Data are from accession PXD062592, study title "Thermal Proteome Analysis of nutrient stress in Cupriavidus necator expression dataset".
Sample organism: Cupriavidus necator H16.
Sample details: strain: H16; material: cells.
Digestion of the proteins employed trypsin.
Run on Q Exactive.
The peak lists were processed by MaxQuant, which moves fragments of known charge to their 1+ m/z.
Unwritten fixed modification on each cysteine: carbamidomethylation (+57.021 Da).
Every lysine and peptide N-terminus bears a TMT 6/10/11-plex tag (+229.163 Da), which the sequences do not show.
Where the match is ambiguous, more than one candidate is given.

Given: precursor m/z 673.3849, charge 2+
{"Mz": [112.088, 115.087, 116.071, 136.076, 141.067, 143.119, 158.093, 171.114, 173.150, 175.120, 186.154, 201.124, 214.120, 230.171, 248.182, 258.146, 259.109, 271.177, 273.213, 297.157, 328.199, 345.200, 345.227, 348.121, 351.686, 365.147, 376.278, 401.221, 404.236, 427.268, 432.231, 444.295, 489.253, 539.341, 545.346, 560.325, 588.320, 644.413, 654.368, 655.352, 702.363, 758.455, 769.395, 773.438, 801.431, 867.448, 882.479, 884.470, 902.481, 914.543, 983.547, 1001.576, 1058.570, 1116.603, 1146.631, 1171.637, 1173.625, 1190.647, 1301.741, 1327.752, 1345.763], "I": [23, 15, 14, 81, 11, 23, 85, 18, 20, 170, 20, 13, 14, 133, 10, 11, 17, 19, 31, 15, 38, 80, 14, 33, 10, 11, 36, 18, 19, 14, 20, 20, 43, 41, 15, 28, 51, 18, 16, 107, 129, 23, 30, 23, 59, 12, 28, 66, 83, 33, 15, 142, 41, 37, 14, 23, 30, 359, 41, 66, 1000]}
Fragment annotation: 112.09 -> imm. R-17; 158.09 -> y1-17; 175.12 -> y1; 230.17 -> whole tag; 258.15 -> internal-TVG; 271.18 -> y2-17; 328.20 -> y3-17; 345.20 -> b1; 345.23 -> y3; 404.24 -> a2; 427.27 -> y4-17; 432.23 -> b2; 444.30 -> y4; 489.25 -> b3; 545.35 -> y5; 560.33 -> a4; 588.32 -> b4; 644.41 -> y6; 702.36 -> b5; 758.46 -> y7; 773.44 -> a6; 801.43 -> b6; 884.47 -> b7-18; 902.48 -> b7; 914.54 -> y9; 983.55 -> b8-18; 1001.58 -> y10; 1058.57 -> b9; 1345.76 -> p
Candidate peptides:
  DSGVNVTVGLR (confidence 0.99)
Modifications: only the fixed ones
Formula: C54[13C]4H101N16[15N]O19
Precursor error: -0.9 ppm
Explained intensity: 67%
Bonds covered: 10 of 10
Protein's organism: Cupriavidus necator
Measured neutral mass: 1344.755 Da
Order not shown by the fragments: none